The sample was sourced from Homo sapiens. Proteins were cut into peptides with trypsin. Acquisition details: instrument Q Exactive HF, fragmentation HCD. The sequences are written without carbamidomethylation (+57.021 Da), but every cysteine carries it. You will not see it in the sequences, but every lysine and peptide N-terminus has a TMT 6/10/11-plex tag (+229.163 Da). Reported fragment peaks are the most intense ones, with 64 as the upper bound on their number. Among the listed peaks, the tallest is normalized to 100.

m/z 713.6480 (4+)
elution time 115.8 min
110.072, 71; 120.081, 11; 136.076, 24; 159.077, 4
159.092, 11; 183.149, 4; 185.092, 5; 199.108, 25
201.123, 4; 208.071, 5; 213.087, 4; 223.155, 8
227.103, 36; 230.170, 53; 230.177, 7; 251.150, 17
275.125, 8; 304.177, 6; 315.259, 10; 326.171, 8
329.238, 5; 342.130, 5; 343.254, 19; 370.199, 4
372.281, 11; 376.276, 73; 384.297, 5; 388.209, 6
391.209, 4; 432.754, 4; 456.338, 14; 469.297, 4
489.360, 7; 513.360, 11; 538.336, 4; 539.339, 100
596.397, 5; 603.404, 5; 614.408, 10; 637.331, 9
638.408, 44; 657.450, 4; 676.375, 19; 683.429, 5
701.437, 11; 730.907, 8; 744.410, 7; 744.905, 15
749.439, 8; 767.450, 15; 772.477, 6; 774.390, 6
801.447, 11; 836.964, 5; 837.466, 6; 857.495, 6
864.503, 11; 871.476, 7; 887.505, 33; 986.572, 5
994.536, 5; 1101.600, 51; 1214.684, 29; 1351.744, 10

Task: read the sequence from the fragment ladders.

Precursor record: m/z 713.6480 | charge 4+ | neutral mass 2850.563 Da.

In the y series, reading runs from the C-terminus and begins at water plus a proton (19.018):
y1 376.276: +357.258 = K(+229.16)
y2 539.339: +163.063 = Y
y3 638.408: +99.069 = V
y4 767.450: +129.042 = E
y5 864.503: +97.053 = P
Taking the last y ion from MH+ leaves 1987.07 = a gap that this step does not resolve

The b series is read from the N-terminus and starts from a proton (1.007):
b1 343.254: +342.247 = L/I with the terminal +229.16
b2 456.338: +113.084 = L/I
b3 513.360: +57.022 = G
b4 614.408: +101.048 = T
b5 701.437: +87.029 = S
b6 772.477: +71.040 = A
b7 887.505: +115.028 = D
b8 986.572: +99.067 = V
b9 1101.600: +115.028 = D
b10 1214.684: +113.084 = L/I
b11 1351.744: +137.060 = H

The complement of y 864.503 lies 636.33 from b 1351.744: a gap that this step does not resolve

Sequence with mass gaps: LLGTSADVDLH<636.33>PEVYK. Mass does not tell L from I, so L stands for either.

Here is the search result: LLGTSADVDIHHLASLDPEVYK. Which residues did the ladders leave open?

- HLASLD: calculated 636.323, observed 636.33
Peptide mass: 2850.553 Da (calculated).

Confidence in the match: 99%
Identified fragments:
y1: 376.276
y2: 539.339
y3: 638.408
y4: 767.450
y5: 864.503
y5^2+: 432.754
b1: 343.254
b2: 456.338
b3: 513.360
b4: 614.408
b5: 701.437
b6: 772.477
b7: 887.505
b8: 986.572
b9: 1101.600
b10: 1214.684
b11: 1351.744
b11^2+: 676.375
b12^2+: 744.905
b13^2+: 801.447
b14^2+: 836.964
b17^2+: 994.536
y4-H2O: 749.439
b4-H2O: 596.397
b5-H2O: 683.429
b15-H2O^2+: 871.476
a1: 315.259
int GT: 159.077
int DP-CO: 185.092
int PE-CO: 199.108
int SL: 201.123
int DP: 213.087
int IH-CO: 223.155
int PE: 227.103
int IH: 251.150
int HH: 275.125
int LDP: 326.171
int DPE: 342.130
int IHH: 388.209
imm H: 110.072
imm Y: 136.076
tag ion: 230.170
b14^2+ isotope: 837.466